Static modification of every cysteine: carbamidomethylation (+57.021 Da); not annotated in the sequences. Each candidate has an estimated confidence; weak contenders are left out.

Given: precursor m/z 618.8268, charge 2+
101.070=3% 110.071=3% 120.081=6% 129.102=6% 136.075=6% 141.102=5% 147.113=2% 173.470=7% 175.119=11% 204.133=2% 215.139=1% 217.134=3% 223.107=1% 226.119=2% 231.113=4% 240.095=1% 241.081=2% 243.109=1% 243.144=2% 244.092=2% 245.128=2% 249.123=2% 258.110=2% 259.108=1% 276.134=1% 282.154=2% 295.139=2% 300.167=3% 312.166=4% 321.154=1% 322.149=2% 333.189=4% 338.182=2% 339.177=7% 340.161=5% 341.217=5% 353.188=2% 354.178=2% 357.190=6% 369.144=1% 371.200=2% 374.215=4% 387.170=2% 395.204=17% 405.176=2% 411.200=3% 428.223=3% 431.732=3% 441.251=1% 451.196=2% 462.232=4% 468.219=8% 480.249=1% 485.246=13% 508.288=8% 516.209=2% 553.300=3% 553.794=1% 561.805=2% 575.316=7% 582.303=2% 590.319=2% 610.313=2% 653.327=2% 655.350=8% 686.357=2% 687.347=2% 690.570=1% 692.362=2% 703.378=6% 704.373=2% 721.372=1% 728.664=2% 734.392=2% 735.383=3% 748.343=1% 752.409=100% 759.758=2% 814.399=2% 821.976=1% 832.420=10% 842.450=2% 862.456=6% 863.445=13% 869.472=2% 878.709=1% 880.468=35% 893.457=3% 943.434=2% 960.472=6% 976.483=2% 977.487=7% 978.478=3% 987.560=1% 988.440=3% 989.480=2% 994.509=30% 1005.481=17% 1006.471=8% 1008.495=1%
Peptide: K(gg)NQPFLGYR, 99%
Modifications: a diglycine remnant of ubiquitin on K1 | Elemental formula: C56H85N17O15 | Calculated monoisotopic mass: 1235.6411 Da | Intensity explained: 59% | From protein: Long-chain fatty acid transport protein 5 (Slc27a5, Q4LDG0) | Species: Mus musculus | Observed mass: 1235.639 Da | Residues the ladder does not order: none
Peaks accounted for: 101.07 is immonium Q; 120.08 is immonium F; 136.08 is immonium Y; 175.12 is y1; 217.13 is int(PF-CO); 226.12 is int(QP); 243.11 is int(NQ); 245.13 is int(PF); 321.15 is y2-NH3; 338.18 is y2; 339.18 is b2-H2O; 340.16 is b2-NH3; 357.19 is b2; 395.20 is y3; 468.22 is b3-NH3; 485.25 is b3; 508.29 is y4; 582.30 is b4; 610.31 is prec-NH3++; 655.35 is y5; 735.38 is y6-NH3; 752.41 is y6; 842.45 is b6; 863.45 is y7-NH3; 880.47 is y7; 977.49 is y8-NH3; 994.51 is y8

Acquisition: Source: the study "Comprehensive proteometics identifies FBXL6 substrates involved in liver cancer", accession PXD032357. Sample: Mus musculus. The sample: material: liver tissue; health: normal tissue. Digestion of the proteins employed trypsin. These are HCD spectra acquired on Orbitrap Fusion.